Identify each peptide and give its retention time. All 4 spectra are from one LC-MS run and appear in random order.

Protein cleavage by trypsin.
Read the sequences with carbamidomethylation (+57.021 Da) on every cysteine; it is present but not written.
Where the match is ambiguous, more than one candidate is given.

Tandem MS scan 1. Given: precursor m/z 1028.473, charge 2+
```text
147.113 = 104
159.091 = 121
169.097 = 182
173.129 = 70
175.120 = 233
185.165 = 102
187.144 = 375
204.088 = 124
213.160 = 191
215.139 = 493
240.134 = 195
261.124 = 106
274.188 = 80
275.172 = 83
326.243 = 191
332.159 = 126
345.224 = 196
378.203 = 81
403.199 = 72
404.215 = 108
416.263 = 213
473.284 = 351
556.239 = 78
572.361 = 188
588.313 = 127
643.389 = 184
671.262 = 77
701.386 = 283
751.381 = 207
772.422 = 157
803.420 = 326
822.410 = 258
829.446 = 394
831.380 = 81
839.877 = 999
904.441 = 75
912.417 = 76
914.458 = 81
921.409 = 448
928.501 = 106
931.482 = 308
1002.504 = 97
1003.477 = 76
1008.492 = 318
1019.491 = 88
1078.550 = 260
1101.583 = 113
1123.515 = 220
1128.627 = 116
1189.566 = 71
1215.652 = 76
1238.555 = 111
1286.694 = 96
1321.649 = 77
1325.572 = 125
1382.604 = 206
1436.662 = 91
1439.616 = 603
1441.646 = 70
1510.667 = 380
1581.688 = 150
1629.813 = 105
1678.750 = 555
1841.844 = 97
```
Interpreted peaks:
mz,ion
159.091,Imm-W
169.097,int. PA
175.120,y(1)
187.144,a(2)
215.139,b(2)
240.134,int. PAA
261.124,int. YP
332.159,int. YPA
345.224,y(3)
378.203,b(3)
403.199,int. YPAA
473.284,y(4)
588.313,y(5)
751.381,y(6)
822.410,y(7)
839.877,y(16)²⁺
912.417,y(17)-H2O²⁺
921.409,y(17)²⁺
1008.492,y(8)
1123.515,y(9)
1238.555,y(10)
1325.572,y(11)
1382.604,y(12)
1439.616,y(13)
1510.667,y(14)
1581.688,y(15)
1678.750,y(16)
1841.844,y(17)
First choice: TIYPAAGGSDDWAYDQGIR [99%]
Retention time: 48.9 min

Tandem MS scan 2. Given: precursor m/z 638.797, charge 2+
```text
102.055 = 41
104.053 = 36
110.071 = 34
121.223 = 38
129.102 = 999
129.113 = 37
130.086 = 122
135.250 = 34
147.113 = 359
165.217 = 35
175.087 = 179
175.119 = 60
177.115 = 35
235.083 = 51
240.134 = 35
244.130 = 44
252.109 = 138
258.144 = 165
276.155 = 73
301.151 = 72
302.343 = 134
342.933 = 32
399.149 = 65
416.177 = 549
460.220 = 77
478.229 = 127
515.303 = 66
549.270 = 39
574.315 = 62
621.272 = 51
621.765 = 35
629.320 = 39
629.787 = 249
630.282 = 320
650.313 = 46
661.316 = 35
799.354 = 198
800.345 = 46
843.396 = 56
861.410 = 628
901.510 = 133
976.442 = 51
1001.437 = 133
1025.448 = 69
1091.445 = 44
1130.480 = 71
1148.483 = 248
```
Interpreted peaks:
mz,ion
102.055,Imm-E
129.102,y(1)-H2O
130.086,y(1)-NH3
147.113,y(1)
258.144,y(2)-H2O
276.155,y(2)
301.151,b(3)
399.149,b(4)-NH3
416.177,b(4)
460.220,y(3)-H2O
478.229,y(3)
549.270,y(4)
629.787,parent-H2O²⁺
630.282,parent-NH3²⁺
650.313,y(5)
799.354,b(8)
843.396,y(7)-H2O
861.410,y(7)
976.442,y(8)
1001.437,b(9)
1130.480,b(10)
1148.483,y(10)
First choice: KGDDPNTAW(ox)EK [90%]
Retention time: 10.2 min

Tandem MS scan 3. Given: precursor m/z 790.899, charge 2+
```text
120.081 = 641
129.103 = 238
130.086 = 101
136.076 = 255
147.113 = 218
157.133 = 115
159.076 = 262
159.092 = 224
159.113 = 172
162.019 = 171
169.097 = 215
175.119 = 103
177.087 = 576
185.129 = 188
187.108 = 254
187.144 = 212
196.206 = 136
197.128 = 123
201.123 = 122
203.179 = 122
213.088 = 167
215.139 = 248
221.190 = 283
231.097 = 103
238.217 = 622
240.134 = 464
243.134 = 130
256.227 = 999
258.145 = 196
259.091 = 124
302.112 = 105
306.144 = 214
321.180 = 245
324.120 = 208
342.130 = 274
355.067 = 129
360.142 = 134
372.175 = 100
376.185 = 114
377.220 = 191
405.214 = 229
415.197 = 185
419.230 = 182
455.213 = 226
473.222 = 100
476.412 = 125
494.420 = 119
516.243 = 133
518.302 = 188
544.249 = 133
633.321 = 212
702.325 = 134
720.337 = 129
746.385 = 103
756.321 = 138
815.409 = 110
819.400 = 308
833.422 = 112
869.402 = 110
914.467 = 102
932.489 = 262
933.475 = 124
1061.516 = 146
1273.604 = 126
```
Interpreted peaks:
mz,ion
120.081,Imm-F
159.076,y(2)-H2O
159.092,Imm-W
159.113,a(2)
169.097,b(2)-H2O
177.087,y(2)
187.108,b(2)
240.134,b(3)-H2O
258.145,b(3)
306.144,int. SAF
342.130,int. EET-H2O
360.142,int. EET
372.175,int. IEE
376.185,int. FID
377.220,a(4)
405.214,b(4)
415.197,int. IDW
419.230,int. SAFI
473.222,int. IEET
518.302,b(5)
633.321,b(6)
819.400,b(7)
914.467,b(8)-H2O
932.489,b(8)
1061.516,b(9)
1273.604,b(11)-H2O
First choice: VSAFIDWIEETIAS [99%]
Retention time: 60.4 min

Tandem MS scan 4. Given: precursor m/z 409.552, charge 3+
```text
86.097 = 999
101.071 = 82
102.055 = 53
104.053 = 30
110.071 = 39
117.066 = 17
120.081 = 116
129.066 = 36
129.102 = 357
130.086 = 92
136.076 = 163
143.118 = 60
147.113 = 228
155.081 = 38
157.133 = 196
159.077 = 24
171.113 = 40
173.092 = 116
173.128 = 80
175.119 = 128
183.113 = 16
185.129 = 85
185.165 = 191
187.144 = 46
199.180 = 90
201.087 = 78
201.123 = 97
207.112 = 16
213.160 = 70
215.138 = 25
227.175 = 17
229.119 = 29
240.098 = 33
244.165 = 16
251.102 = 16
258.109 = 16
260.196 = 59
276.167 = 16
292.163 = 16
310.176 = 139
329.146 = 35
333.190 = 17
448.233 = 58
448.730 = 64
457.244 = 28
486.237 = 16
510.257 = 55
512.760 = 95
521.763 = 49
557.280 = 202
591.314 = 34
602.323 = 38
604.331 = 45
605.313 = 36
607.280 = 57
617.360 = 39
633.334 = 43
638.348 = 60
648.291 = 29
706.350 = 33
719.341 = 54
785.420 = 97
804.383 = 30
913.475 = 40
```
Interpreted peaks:
mz,ion
86.097,Imm-L/I
101.071,Imm-Q
102.055,Imm-E
120.081,Imm-F
129.102,y(1)-H2O
130.086,y(1)-NH3
136.076,Imm-Y
147.113,y(1)
157.133,a(2)
173.092,int. AE-CO
185.129,b(2)
201.087,int. AE
240.098,int. EQ-H2O
258.109,int. EQ
292.163,y(2)-H2O
310.176,y(2)
329.146,int. AEQ
448.233,y(7)-H2O²⁺
448.730,y(7)-NH3²⁺
457.244,y(7)²⁺
510.257,y(4)
512.760,y(8)-H2O²⁺
521.763,y(8)²⁺
557.280,y(9)²⁺
638.348,y(5)
785.420,y(6)
913.475,y(7)
First choice: LAEQFKAEYK [99%]
Retention time: 25.2 min